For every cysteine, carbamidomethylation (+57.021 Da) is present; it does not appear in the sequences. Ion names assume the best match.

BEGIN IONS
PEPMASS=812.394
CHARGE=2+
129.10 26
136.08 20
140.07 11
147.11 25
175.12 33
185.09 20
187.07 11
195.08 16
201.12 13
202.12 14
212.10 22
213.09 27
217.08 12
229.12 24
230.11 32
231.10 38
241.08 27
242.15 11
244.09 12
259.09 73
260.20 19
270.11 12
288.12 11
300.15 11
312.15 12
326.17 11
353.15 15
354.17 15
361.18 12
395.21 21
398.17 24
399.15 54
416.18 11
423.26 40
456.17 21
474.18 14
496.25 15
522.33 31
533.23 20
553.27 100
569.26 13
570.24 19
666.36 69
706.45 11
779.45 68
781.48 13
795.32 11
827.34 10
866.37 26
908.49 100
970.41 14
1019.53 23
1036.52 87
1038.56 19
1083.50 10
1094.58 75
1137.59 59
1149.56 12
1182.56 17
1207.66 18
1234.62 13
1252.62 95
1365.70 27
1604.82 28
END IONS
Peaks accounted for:
ion	m/z
y1	175.12
y3	395.21
y4	496.25
y5	553.27
y6	666.36
y7	779.45
y8	908.49
y10	1137.59
y11	1252.62
y12	1365.70
b2	259.09
y9-NH3	1019.53
y11-H2O	1234.62
b2-H2O	241.08
b3-H2O	354.17
b5-H2O	570.24
b7-H2O	827.34
a2	231.10
int. ID-CO	201.12
int. TQ-CO	202.12
int. TQ-H2O	212.10
int. DT	217.08
int. ID	229.12
int. TQ	230.11
int. DTQE	474.18
imm. Y	136.08
Ranking:
- EEIDTQELLGTGYR (secure, 99%)
Monoisotopic mass: 1622.7788 Da
Matched intensity: 54%
Protein match: UvrABC system protein B (uvrB, A0ABY3Z926)
Protein's organism: Streptomyces rimosus
Observed mass: 1622.773 Da
Order taken from the database: T5-Q6, G12-Y13

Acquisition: The sample was taken from Streptomyces rimosus subsp. rimosus. Recorded for this sample: material: cells. Digestion enzyme: trypsin. Acquisition was done on Q Exactive HF. Fragment m/z values are singly charged equivalents where a charge could be assigned, and as recorded otherwise.